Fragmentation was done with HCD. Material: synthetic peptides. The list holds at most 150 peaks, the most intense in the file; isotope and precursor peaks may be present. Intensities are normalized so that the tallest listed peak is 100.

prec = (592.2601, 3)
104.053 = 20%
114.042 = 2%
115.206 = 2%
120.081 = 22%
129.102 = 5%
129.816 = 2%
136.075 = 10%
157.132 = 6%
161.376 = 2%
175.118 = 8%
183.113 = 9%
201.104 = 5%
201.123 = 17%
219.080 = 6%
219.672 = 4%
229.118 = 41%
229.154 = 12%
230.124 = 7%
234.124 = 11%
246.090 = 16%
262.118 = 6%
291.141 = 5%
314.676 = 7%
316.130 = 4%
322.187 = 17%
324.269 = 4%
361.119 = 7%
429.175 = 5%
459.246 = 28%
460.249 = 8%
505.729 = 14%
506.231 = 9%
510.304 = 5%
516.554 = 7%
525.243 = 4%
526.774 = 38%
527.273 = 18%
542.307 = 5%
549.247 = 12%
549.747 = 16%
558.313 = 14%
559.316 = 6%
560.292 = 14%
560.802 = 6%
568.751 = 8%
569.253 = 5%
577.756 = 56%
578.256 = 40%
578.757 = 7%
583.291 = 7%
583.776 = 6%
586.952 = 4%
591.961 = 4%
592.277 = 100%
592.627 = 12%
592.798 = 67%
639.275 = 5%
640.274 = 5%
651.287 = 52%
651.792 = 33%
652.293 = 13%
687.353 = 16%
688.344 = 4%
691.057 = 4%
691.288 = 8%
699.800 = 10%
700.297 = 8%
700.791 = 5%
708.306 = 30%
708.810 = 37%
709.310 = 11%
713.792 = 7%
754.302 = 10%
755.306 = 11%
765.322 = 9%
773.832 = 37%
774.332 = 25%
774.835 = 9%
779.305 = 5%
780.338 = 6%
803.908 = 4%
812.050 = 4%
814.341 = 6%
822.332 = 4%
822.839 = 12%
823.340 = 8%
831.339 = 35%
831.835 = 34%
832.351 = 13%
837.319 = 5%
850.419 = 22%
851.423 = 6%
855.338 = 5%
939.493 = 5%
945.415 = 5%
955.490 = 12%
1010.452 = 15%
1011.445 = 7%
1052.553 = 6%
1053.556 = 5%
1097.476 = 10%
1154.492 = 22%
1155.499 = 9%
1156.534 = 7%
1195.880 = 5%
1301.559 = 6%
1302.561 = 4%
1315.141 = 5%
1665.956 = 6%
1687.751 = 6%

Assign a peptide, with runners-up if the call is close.
LDMNFGSC[Carbamidomethyl]YEVHFR
Reliability: 0.99

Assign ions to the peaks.
104.053 -> immonium M, 120.081 -> immonium F, 136.075 -> immonium Y, 175.118 -> y1, 201.123 -> a2, 229.118 -> b2, 230.124 -> b2 isotope, 234.124 -> int NF-CO, 246.090 -> int MN, 262.118 -> int NF, 322.187 -> y2, 361.119 -> int DMN, 459.246 -> y3, 460.249 -> y3 isotope, 505.729 -> y7 2+, 506.231 -> y7 2+ isotope, 549.247 -> y8 2+, 549.747 -> y8 2+ isotope, 558.313 -> y4, 559.316 -> y4 isotope, 568.751 -> y9-H2O 2+, 569.253 -> y9-H2O 2+ isotope, 577.756 -> y9 2+, 578.256 -> y9 2+ isotope, 578.757 -> y9 2+ 2nd isotope, 651.287 -> y10 2+, 651.792 -> y10 2+ isotope, 652.293 -> y10 2+ 2nd isotope, 687.353 -> y5, 699.800 -> y11-NH3 2+, 700.297 -> y11-NH3 2+ isotope, 708.306 -> y11 2+, 708.810 -> y11 2+ isotope, 709.310 -> y11 2+ 2nd isotope, 765.322 -> b7, 773.832 -> y12 2+, 774.332 -> y12 2+ isotope, 774.835 -> y12 2+ 2nd isotope, 822.332 -> y13-H2O 2+, 822.839 -> y13-NH3 2+, 823.340 -> y13-NH3 2+ isotope, 831.339 -> y13 2+, 831.835 -> y13 2+ isotope, 850.419 -> y6, 851.423 -> y6 isotope, 1010.452 -> y7, 1097.476 -> y8, 1154.492 -> y9, 1155.499 -> y9 isotope, 1301.559 -> y10, 1302.561 -> y10 isotope

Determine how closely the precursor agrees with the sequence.
The mass error is -1.0 ppm, as the calculated m/z is 592.2607.